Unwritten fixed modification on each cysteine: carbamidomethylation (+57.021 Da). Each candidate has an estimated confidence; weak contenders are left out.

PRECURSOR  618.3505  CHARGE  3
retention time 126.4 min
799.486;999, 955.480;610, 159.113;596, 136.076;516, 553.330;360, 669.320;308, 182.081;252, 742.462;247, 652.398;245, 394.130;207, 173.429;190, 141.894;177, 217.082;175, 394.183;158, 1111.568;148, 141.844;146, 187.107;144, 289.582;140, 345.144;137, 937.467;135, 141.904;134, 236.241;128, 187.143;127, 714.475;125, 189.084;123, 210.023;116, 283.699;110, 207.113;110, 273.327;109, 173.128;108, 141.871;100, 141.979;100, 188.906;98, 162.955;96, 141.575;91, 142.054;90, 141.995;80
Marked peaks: {"553.33": "y5+", "652.40": "y6+ +V", "955.48": "y9+ +GDM", "1111.57": "y11+ +GV", "742.46": "b7+", "799.49": "b8+ +G", "937.47": "y9-H2O+"}
Leading candidate: LNR(+6.02)LPAAGVGDMVMATVK(+4.03)
Probability: 90%
Modifications: a heavy SILAC label on R3 and a SILAC label on K18; Chemical formula: C73[13C]6H135[2H]4N23O23S2; Precursor mass error: -0.6 ppm; Bond coverage: 5 of 17; Protein match: Large ribosomal subunit protein uL14 (RPL23, P62829); Neutral mass: 1852.030 Da; Order not shown by the fragments: L1-A7, G10-M12, M14-K18

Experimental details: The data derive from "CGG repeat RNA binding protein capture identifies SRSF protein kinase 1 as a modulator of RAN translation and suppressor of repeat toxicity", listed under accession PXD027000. Sample organism: Homo sapiens. Experimental condition: strain: HEK293T; material: cells; extract: FLAG pull-down of PP7-tagged RNA. Digestion of the proteins employed trypsin. MS/MS on Orbitrap Fusion, fragmentation by HCD.